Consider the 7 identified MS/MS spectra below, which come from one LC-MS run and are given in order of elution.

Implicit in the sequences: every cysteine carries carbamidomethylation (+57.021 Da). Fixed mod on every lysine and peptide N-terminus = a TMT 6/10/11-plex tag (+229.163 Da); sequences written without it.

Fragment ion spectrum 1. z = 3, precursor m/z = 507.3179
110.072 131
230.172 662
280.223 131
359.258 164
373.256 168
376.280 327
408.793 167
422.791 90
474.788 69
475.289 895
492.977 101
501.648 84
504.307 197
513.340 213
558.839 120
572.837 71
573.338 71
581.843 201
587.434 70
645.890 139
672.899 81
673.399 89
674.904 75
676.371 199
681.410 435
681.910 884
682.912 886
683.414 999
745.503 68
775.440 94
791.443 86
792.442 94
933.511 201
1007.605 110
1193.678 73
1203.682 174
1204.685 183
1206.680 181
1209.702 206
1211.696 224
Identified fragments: immonium H 110.07 | whole tag 230.17 | b3++ 373.26 | y1 376.28 | b4++ 422.79 | b5++ 504.31 | y2 513.34 | b6++ 572.84 | b6++ isotope 573.34 | b1 587.43 | y3 676.37 | b3 745.50 | y4 775.44 | y6 933.51 | b5 1007.61
Candidates, best first:
1. KGTVM[Dioxidation]HK (prob. 90%)
From protein: Large ribosomal subunit protein bL35 (rpmI, B8FZK1); Measured neutral mass: 1518.932 Da

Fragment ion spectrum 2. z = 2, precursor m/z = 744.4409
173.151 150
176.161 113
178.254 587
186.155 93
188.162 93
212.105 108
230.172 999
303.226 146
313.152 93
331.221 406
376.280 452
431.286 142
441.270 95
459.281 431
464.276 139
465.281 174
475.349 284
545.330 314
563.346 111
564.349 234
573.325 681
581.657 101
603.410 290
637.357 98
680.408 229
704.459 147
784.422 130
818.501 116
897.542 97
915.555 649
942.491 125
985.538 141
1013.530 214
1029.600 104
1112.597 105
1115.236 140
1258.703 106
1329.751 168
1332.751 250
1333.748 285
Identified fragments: int NP 212.11 | whole tag 230.17 | a1 303.23 | int PNT 313.15 | b1 331.22 | y1 376.28 | a2 431.29 | b2-H2O 441.27 | b2 459.28 | y2 475.35 | a3 545.33 | b3 573.33 | y4 603.41 | y5 704.46 | b5 784.42 | y6 818.50 | y7-H2O 897.54 | y7 915.56 | b7 942.49 | a8 985.54 | b8 1013.53 | y8 1029.60 | b9 1112.60
Candidates, best first:
1. TQNPNTGAVK (prob. 99%)
From protein: Molybdopterin oxidoreductase (Dhaf_3471, B8FQ28); Measured neutral mass: 1486.867 Da; Specificity: one end was not made by the enzyme

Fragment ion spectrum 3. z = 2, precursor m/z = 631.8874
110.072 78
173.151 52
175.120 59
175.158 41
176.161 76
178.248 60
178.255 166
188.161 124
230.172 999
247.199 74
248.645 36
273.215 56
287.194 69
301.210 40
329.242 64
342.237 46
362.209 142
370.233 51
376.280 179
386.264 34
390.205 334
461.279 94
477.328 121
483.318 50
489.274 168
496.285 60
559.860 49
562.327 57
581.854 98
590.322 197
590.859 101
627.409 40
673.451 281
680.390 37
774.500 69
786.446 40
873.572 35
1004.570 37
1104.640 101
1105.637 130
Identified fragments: whole tag 230.17 | a1 362.21 | y1 376.28 | b1 390.21 | a2 461.28 | y2 477.33 | b2 489.27 | a3 562.33 | b3 590.32 | y4 673.45 | y5 774.50 | b5 786.45 | y6 873.57
Candidates, best first:
1. CVTPVTK (prob. 98%)
From protein: 3-chloro-4-hydroxyphenylacetate reductive dehalogenase (cprA, P81594); Measured neutral mass: 1261.760 Da; Specificity: one end was not made by the enzyme

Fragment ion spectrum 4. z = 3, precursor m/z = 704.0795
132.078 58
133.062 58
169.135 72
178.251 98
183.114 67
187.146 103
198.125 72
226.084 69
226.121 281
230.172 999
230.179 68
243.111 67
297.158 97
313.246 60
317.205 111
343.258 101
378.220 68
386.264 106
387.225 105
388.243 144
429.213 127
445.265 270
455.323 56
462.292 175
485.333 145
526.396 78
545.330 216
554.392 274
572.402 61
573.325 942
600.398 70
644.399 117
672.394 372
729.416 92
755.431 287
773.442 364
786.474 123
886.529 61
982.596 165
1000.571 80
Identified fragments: y1 133.06 | int QP-CO 198.13 | int QP 226.12 | whole tag 230.17 | int NQ 243.11 | int PQA 297.16 | b1 317.21 | b2 388.24 | y4 429.21 | b3 445.27 | int KP 455.32 | a4 545.33 | int PVK 554.39 | b4 573.33 | a5 644.40 | b5 672.39 | b6-H2O 755.43 | b6 773.44 | y5 786.47 | b7 886.53 | y7 982.60 | b8 1000.57
Candidates, best first:
1. SAGQVTINQPVKPQAN (prob. 99%)
From protein: Molybdopterin molybdenumtransferase (Dhaf_4098, B8FTL5); Measured neutral mass: 2109.217 Da; Specificity: one end was not made by the enzyme

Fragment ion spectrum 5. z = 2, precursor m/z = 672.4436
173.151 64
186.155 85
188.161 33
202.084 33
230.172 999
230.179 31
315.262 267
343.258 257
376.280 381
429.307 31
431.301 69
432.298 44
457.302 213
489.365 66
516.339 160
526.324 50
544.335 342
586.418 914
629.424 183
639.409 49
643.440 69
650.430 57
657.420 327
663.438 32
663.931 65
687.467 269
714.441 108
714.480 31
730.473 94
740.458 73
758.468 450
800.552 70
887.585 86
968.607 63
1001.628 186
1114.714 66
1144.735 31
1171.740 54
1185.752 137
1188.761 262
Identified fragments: int NS 202.08 | whole tag 230.17 | a1 315.26 | b1 343.26 | y1 376.28 | a2 429.31 | b2 457.30 | y2 489.37 | a3 516.34 | b3-H2O 526.32 | b3 544.34 | y3 586.42 | a4 629.42 | b4-H2O 639.41 | b4 657.42 | parent-H2O++ 663.44 | parent-NH3++ 663.93 | y4 687.47 | a5 730.47 | b5-H2O 740.46 | b5 758.47 | y5 800.55 | y6 887.59 | b7 968.61 | y7 1001.63
Candidates, best first:
1. INSLTPLK (prob. 99%)
From protein: Glycine betaine methyltransferase (mtgB, Q24SP7); Measured neutral mass: 1342.873 Da; Specificity: one end was not made by the enzyme

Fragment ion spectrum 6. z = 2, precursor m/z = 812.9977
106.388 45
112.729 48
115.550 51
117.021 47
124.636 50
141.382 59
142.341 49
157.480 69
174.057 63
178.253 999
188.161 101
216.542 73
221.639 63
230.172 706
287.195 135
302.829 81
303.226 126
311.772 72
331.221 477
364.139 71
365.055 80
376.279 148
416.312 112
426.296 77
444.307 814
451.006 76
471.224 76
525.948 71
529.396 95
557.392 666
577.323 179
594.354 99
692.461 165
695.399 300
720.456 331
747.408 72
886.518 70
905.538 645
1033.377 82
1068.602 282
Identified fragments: whole tag 230.17 | a1 303.23 | b1 331.22 | y1 376.28 | a2 416.31 | b2-H2O 426.30 | b2 444.31 | a3 529.40 | b3 557.39 | y2-NH3 577.32 | y2 594.35 | a4 692.46 | y3 695.40 | b4 720.46 | y5 905.54 | y6 1068.60
Candidates, best first:
1. TLIYPLTW[Dioxidation]K (prob. 90%)
From protein: 60 kDa inner membrane insertion protein (Dhaf_4959, B8G0L5); Measured neutral mass: 1623.981 Da

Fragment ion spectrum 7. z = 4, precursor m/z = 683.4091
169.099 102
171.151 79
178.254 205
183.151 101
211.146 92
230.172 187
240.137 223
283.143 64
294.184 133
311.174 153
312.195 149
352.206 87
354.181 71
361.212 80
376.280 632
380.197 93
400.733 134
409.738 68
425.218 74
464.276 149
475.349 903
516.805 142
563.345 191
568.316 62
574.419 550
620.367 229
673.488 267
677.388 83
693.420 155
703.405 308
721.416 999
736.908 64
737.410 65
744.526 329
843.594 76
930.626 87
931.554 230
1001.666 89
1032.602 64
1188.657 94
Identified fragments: int PA 169.10 | int PL-CO 183.15 | int PL 211.15 | whole tag 230.17 | int PAA 240.14 | int ANP 283.14 | int TPL-H2O 294.18 | int PAAA 311.17 | int TPL 312.20 | int ANPA 354.18 | y1 376.28 | b2 464.28 | y2 475.35 | b3 563.35 | y3 574.42 | b4 620.37 | y4 673.49 | a5 693.42 | b5-H2O 703.41 | b5 721.42 | y5 744.53 | y6 843.59 | y7 930.63 | b7 931.55 | y8 1001.67 | b8 1032.60 | b10-H2O 1188.66
Candidates, best first:
1. YAVGTPLTSSVANPAAASVAVVVK (prob. 99%)
From protein: Putative cell wall binding repeat 2-containing protein (Dhaf_4483, B8FWI6); Measured neutral mass: 2729.607 Da; Specificity: one end was not made by the enzyme

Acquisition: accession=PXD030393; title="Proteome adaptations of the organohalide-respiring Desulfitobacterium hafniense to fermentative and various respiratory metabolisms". This one is from Desulfitobacterium hafniense DCB-2. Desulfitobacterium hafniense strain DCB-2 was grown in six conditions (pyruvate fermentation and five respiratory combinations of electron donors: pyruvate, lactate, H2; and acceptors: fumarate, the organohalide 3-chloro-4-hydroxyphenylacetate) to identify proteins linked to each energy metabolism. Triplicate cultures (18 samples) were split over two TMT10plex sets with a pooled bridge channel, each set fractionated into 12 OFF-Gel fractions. Peptides were generated by digestion with trypsin. MS/MS on Orbitrap Fusion Lumos, fragmentation by HCD.